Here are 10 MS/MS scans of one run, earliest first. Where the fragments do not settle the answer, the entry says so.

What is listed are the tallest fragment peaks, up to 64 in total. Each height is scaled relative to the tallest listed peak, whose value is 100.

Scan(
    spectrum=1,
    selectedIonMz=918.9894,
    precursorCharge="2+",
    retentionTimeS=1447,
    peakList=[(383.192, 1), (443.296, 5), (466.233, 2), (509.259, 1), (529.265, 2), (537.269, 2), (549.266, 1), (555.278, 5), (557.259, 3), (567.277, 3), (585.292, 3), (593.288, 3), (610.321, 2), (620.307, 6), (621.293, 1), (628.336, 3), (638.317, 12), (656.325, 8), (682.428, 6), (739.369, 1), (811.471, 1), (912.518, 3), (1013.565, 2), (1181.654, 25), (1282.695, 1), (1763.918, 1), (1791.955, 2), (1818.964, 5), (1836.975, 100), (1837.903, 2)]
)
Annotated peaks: y(4) (443.296), y(7) +PAA (682.428), y(8) +E (811.471), y(9) +T (912.518), y(10) +T (1013.565), y(12) +PA (1181.654), y(13) +T (1282.695), b(4) (383.192), b(6) +AT (555.278), b(7) +T (656.325), b(6)-H2O (537.269), b(7)-H2O (638.317), prec (1836.975)
Likeliest peptide: T[-18.0106]AEVATTPATTEPAAPAKK (very weak, 25%); or TAE[-18.0106]VATTPATTEPAAPAKK (very weak, 10%); or TAEVAT[-18.0106]TPATTEPAAPAKK (very weak, 5%)
Localization is not certain.

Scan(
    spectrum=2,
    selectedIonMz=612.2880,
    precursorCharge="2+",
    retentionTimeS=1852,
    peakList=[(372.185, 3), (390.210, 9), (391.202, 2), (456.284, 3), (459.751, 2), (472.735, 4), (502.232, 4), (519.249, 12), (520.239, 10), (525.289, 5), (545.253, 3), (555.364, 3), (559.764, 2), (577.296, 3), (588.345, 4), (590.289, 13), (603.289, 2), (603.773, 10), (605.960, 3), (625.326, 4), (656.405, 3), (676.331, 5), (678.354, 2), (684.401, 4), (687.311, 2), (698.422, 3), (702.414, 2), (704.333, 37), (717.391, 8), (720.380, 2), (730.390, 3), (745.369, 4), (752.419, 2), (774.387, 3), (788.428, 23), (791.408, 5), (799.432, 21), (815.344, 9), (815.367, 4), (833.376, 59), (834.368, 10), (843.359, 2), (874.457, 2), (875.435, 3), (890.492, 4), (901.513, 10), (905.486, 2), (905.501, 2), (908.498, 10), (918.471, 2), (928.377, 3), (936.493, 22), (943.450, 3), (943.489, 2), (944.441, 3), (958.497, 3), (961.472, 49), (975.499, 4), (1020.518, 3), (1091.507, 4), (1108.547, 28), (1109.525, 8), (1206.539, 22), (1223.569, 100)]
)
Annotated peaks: no assignments
Likeliest peptide: unidentified

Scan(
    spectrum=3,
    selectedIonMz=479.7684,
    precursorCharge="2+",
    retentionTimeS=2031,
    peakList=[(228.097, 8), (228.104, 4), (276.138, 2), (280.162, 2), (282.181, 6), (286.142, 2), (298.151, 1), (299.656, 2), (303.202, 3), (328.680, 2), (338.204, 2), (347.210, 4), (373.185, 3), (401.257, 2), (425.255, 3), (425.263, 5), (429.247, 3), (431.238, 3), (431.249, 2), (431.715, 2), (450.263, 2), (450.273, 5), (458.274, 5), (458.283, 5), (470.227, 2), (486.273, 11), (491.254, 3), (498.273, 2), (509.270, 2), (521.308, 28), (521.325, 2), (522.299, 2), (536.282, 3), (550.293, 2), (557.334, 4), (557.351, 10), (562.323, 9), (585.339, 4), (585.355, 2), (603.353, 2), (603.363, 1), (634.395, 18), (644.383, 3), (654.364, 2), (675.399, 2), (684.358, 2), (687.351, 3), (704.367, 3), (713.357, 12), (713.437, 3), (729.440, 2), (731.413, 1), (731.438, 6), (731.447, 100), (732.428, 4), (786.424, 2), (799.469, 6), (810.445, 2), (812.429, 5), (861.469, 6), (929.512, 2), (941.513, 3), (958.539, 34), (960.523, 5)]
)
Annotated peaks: y(3) +GVK (303.202), y(4) +F (450.273), y(5) +A (521.308), y(6) +I (634.395), y(7) +P (731.447), b(3) +S[-18.0106]AS (228.097), b(6) +PIA (509.270), b(8) +FG (713.357), b(9) +V (812.429), b(6)-H2O (491.254), prec (958.539), PIA internal (282.181), PIAF internal (429.247), PIAFG internal (486.273), PIAFGV internal (585.339)
Likeliest peptide: S[-18.0106]ASPIAFGVK (weak, 55%); or SAS[-18.0106]PIAFGVK (very weak, 35%)
Localization is not certain.

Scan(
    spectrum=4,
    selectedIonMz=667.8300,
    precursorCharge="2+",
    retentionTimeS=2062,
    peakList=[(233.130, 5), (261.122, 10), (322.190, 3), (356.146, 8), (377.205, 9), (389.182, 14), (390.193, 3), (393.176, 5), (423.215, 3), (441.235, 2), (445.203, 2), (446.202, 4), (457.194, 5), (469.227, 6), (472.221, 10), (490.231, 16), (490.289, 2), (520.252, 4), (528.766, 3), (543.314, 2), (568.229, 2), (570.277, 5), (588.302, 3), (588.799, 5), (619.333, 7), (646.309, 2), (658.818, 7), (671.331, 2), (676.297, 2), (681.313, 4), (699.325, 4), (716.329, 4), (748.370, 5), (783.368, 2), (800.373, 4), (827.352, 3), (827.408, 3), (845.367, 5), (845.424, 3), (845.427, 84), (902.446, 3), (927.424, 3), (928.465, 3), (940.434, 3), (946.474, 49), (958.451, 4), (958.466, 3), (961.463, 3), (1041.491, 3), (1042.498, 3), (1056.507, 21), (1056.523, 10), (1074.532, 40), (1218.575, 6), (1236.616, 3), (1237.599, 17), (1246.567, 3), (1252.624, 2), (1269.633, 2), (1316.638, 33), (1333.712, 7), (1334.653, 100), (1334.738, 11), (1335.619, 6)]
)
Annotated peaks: y(3) +TEK (377.205), y(4) +I (490.289), y(5) +E (619.333), y(6) +E (748.370), y(7) +P (845.424), y(7)++ (423.215), y(8) +T (946.474), y(9) +Q (1074.532), y(10) +Y (1237.599), b(2) +PY (261.122), b(3) +Q (389.182), b(4) +T (490.231), b(6) +PE (716.329), b(7) +E (845.367), b(8) +I (958.451), y(7)-H2O (827.408), y(8)-H2O (928.465), y(9)-H2O (1056.523), y(9)-H2O++ (528.766), b(4)-H2O (472.221), b(7)-H2O (827.352), b(8)-H2O (940.434), b(9)-H2O (1041.491), a(2) (233.130), prec-H2O++ (658.818), prec (1334.653), PEE internal (356.146), YQT internal (393.176), TPEE internal (457.194), PEEI internal (469.227), PEEIT internal (570.277), PEEITE internal (699.325), b(9)-H2O M+1 (1042.498)
Likeliest peptide: PYQTPEEITEK (very strong, 99%)

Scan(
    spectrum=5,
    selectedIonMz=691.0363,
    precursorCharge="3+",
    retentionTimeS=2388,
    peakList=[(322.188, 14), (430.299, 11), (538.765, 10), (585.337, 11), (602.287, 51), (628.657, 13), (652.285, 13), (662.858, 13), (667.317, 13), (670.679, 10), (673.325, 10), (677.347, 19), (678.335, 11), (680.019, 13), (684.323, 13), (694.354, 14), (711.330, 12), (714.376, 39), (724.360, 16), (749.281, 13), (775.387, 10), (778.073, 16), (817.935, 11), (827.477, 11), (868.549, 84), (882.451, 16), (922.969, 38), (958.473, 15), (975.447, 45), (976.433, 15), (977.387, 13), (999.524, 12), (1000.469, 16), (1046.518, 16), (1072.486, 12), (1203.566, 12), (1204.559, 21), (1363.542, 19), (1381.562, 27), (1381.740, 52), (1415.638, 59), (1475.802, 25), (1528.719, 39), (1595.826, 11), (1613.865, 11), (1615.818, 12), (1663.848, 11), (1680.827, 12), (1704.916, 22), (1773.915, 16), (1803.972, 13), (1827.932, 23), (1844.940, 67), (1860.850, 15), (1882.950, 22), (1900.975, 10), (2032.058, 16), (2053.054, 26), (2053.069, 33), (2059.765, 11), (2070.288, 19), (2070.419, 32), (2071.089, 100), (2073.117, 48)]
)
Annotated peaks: y(4) (430.299), y(8) (868.549), y(14) (1613.865), y(15) +C[+57.0215] (1773.915), y(16) +A (1844.940), y(16)++ (922.969), b(8) (975.447), b(10) +VQ[+0.9840] (1203.566), b(10)++ (602.287), b(12) +PD (1415.638), b(13) +I (1528.719), y(16)-NH3 (1827.932), prec (2071.089)
Likeliest peptide: LIAC[+57.0215]HHENVQ[+0.9840]PDILILGK (weak, 50%); or LIAC[+57.0215]HHEN[+0.9840]VQPDILILGK (very weak, 20%)
Localization is not certain.

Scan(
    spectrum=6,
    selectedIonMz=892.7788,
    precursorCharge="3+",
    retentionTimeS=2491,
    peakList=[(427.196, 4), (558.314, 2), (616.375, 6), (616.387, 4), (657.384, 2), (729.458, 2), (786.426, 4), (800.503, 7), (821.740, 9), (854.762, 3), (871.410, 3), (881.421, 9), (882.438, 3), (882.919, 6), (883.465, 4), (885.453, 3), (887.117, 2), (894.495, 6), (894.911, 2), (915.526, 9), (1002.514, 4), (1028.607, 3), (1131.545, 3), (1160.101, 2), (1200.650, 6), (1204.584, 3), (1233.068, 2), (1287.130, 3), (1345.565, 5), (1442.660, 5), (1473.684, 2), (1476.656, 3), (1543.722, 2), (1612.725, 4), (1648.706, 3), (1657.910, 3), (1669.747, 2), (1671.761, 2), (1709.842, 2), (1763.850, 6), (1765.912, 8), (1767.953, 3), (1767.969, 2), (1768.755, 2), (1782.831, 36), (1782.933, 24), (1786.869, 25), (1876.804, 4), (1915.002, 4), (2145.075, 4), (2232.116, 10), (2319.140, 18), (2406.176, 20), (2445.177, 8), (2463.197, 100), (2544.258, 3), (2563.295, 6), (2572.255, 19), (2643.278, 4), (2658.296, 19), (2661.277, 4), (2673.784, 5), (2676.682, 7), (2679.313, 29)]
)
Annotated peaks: y(5) (616.375), y(6) +L (729.458), y(7) +A (800.503), y(8) +D (915.526), y(9) +I (1028.607), y(11) +GD (1200.650), y(12)++ +L (657.384), y(15) +RST (1657.910), y(19) (2145.075), y(20) +S (2232.116), y(21) +S (2319.140), y(22) +S (2406.176), y(23) +G (2463.197), y(23)+++ (821.740), y(24)+++ +V (854.762), b(14) (1476.656), b(16) +GD (1648.706), b(18) +ID (1876.804), y(23)-H2O (2445.177), y(24)-H2O (2544.258), b(5)-H2O (427.196), b(13)-H2O (1345.565)
Likeliest peptide: NVGSSSN[+0.9840]NEERSTLGDIDALAELKR (weak, 45%); or NVGSSSNN[+0.9840]EERSTLGDIDALAELKR (weak, 45%)
Localization is not certain.

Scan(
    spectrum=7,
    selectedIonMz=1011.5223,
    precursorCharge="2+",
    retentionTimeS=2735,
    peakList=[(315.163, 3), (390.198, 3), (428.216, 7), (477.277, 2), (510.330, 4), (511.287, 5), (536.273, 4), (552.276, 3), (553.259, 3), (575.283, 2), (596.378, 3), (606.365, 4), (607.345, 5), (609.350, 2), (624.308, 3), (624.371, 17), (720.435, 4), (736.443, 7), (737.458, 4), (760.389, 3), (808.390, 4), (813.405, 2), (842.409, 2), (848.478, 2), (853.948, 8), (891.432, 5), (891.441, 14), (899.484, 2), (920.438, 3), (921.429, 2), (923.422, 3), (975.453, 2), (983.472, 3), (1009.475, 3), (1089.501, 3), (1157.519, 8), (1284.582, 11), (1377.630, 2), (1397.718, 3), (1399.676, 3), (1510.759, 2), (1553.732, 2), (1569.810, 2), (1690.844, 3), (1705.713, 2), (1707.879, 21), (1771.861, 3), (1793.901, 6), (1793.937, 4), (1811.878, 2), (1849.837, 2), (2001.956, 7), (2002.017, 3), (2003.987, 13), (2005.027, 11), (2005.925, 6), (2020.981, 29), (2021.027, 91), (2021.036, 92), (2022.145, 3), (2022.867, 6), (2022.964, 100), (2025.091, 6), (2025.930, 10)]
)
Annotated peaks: y(5) (552.276), y(9) (808.390), y(10) +N[+0.9840] (923.422), y(12) +FS (1157.519), y(17) (1707.879), b(3) +LNS (315.163), b(5) +PV (511.287), b(6) +I (624.371), b(7) +I (737.458), y(17)-NH3 (1690.844), b(6)-H2O (606.365), b(6)-NH3 (607.345), b(7)-NH3 (720.435), b(8)-NH3 (848.478), a(6) (596.378)
Likeliest peptide: LNSPVIIQFSN[+0.9840]GGAAYNAGK (very weak, 25%); or LNSPVIIQFSNGGAAYN[+0.9840]AGK (very weak, 10%)
Localization is not certain.

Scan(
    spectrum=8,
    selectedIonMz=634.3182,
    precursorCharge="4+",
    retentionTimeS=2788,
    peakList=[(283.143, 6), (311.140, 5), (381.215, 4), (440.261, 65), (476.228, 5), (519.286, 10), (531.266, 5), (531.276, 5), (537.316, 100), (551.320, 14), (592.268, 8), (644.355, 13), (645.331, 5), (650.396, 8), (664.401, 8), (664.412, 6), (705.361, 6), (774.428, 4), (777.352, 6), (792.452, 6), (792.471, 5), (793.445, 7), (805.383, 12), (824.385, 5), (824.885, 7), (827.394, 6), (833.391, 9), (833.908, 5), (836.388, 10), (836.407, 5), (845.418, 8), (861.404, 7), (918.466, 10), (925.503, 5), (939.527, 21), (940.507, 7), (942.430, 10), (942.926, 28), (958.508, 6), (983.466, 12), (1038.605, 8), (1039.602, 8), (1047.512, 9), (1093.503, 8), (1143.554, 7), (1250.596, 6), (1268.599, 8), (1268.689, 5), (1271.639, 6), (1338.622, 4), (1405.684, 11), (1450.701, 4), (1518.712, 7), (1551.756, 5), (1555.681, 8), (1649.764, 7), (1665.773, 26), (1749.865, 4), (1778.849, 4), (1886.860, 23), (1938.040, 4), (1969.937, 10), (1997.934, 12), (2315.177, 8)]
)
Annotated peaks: y(4) (440.261), y(5) +P (537.316), y(6) +I (650.396), b(13) (1555.681), b(16)++ +LTD (942.926), b(17) +I (1997.934), a(17) (1969.937), prec+++ (845.418), GRFD internal (476.228)
Likeliest peptide: SMFNDN[+0.9840]KEIGRFDLTDIPPAPR (very weak, 30%); or SMFN[+0.9840]DNKEIGRFDLTDIPPAPR (very weak, 25%)
Localization is not certain.

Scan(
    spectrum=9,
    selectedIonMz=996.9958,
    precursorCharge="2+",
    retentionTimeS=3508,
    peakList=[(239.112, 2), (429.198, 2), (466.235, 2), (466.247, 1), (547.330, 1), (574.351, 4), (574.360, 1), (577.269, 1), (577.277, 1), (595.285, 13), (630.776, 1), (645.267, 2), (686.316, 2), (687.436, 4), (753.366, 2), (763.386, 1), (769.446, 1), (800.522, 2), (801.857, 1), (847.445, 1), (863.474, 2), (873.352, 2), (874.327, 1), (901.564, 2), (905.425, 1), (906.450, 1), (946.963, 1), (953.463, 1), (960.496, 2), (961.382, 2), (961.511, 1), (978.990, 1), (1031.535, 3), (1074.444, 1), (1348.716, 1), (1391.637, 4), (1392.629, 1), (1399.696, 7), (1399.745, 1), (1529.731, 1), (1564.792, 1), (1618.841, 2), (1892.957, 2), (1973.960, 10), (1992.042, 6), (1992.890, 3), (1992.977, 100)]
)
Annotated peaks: y(5) (574.360), y(6) +L (687.436), y(7) +I (800.522), y(8) +T (901.564), y(12) (1348.716), y(14) +TD (1564.792), b(4) (429.198), b(6) +TD (645.267), b(8) +NN[+0.9840] (874.327), b(9) +S (961.382), prec (1992.977)
Likeliest peptide: LAEDTDNN[+0.9840]SMTILNSLLK (weak, 45%); or LAEDTDN[+0.9840]NSMTILNSLLK (weak, 40%)
Localization is not certain.

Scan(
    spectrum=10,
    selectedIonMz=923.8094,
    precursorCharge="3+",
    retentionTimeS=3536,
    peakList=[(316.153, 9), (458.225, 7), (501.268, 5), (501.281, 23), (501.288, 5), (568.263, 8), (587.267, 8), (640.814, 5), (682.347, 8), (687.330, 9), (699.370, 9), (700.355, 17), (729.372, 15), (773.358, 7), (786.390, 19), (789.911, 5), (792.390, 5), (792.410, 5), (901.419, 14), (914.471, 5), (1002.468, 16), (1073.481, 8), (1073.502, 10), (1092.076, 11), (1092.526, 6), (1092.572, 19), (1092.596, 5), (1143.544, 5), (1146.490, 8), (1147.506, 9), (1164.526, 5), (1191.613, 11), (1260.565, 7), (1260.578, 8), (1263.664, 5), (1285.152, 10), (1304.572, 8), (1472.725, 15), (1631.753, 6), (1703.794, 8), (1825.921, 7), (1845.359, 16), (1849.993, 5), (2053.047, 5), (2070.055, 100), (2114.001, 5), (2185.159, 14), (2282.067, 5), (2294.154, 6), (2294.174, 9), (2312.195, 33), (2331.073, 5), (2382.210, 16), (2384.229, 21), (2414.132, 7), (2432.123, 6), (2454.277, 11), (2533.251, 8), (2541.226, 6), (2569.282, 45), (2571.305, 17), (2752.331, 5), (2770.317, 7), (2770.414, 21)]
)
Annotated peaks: y(16) (1825.921), y(18) +PF (2070.055), y(19)++ +L (1092.076), y(20) +Q[+0.9840] (2312.195), y(22) +AA (2454.277), y(23) +D (2569.282), y(23)++ (1285.152), b(3) +TVD (316.153), b(5) +AA (458.225), b(6) +Q[+0.9840] (587.267), b(7) +L (700.355), y(18)-NH3 (2053.047), y(20)-H2O (2294.174), b(7)-H2O (682.347), y(19)++ M+1 (1092.572)
Likeliest peptide: TVDAAQ[+0.9840]LPFTFGEEFTKDNQGLVLK (moderate, 75%); or TVDAAQLPFTFGEEFTKDNQGLVLK at M+1 (very weak, 5%)
The 1 Da shift has two readings: isotope or deamidation.

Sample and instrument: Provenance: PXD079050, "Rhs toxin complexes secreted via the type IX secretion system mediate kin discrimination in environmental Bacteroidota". Organism of origin: Chryseobacterium nematophagum. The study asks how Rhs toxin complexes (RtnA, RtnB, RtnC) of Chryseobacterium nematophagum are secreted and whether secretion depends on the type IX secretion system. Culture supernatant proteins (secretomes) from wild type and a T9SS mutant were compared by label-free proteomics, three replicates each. The sample: material: culture supernatant (secreted proteins); time: overnight culture; extract: TCA precipitation. Proteins were subjected to digestion with trypsin. Instrument = timsTOF HT.